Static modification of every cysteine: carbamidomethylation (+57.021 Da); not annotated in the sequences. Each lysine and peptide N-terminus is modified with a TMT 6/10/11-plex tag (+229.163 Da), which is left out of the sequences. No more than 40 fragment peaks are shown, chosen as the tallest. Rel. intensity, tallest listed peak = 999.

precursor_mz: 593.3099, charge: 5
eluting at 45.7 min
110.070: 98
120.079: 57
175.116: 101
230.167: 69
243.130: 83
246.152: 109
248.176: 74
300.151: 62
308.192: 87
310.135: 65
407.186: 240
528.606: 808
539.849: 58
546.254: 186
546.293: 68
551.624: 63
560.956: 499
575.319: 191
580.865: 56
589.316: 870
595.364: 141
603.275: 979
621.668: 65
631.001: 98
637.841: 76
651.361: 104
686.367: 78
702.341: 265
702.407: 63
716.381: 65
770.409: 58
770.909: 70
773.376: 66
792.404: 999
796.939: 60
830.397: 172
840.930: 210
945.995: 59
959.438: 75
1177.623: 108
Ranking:
* VHYARPSHPPPDPPILEGAVGGNEAR, probability 99%
Modifications: only the fixed ones
Monoisotopic mass: 2961.5412 Da
Precursor error: -9.5 ppm
Intensity explained: 84%
Order not fixed by the main ion series: V1-H8, P11-D12, P14-I15, G22-E24
Interpreted peaks: y1 = 175.12, y2 = 246.15, y5 = 546.25, y6 = 603.28, y7 = 702.34, y8 = 773.38, y9 = 830.40, y10 = 959.44, b8 = 1177.62, b8²⁺ = 589.32, b9²⁺ = 637.84, b10²⁺ = 686.37, b12²⁺ = 792.40, b12³⁺ = 528.61, b13²⁺ = 840.93, b13³⁺ = 560.96, b15²⁺ = 946.00, b15³⁺ = 631.00, y9-NH3²⁺ = 407.19, int LE = 243.13, int LEG = 300.15, int PPI = 308.19, int PPD = 310.14, H immonium = 110.07, cleaved tag = 230.17

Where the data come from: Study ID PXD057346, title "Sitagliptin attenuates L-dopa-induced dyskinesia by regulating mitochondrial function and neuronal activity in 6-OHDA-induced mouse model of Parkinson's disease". Origin (species): Mus musculus. Sample conditions: run type: fraction series; material: striatum; mixed conditions: vehicle + L-dopa and sitagliptin + L-dopa; fraction: fraction 09. The protease used was trypsin. Spectra from Orbitrap Exploris 240, fragmentation method HCD.